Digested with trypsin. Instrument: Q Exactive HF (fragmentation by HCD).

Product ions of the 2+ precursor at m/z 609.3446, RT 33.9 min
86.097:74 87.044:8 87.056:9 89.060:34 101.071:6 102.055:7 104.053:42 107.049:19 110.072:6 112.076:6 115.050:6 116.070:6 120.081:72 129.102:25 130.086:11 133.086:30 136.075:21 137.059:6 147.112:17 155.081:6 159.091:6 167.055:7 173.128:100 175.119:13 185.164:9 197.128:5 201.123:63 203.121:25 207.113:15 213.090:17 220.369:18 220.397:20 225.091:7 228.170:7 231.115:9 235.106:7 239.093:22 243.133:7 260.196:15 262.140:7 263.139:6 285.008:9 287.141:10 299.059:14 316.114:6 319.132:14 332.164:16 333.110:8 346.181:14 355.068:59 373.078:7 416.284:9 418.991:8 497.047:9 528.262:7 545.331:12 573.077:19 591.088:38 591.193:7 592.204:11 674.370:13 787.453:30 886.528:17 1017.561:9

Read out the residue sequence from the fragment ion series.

Neutral mass 1216.675 Da (precursor m/z 609.3446, 2+).

y ions in order from the C-terminus, measured from water plus a proton (19.018):
y1 147.112: +128.094 = K
y2 260.196: +113.084 = L/I
y 416.284: +156.088 = tentatively R, or G + V, order unknown
y 545.331: +129.047 = E
y 674.370: +129.039 = E
y 787.453: +113.083 = L/I
y 886.528: +99.075 = V
y 1017.561: +131.033 = M
Remaining mass between the last y ion and MH+: 200.12 = tentatively L/I + S, or T + V, order unknown

b ions: N-terminus first, starting mass one proton (1.007):
b2 201.123: +200.116 = tentatively L/I + S, or T + V, order unknown
b3 332.164: +131.041 = M

From these steps alone: {200.116}MVLEE{156.088}LK. Read L as L or I.

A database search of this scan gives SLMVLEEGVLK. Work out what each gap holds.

SL weighs 200.116, for the gap of 200.116.
GV weighs 156.090, for the gap of 156.088.
Total: 1216.674 Da calculated, 1216.675 Da from the precursor.

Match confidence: 99%
Peak annotations: immonium L/I (86.10); immonium E (102.06); immonium M (104.05); y1-H2O (129.10); y1-NH3 (130.09); y1 (147.11); a2 (173.13); b2 (201.12); y2 (260.20); int. EEG (316.11); b3 (332.16); y4 (416.28); y5 (545.33); y6 (674.37); y7 (787.45); y8 (886.53); y9 (1017.56)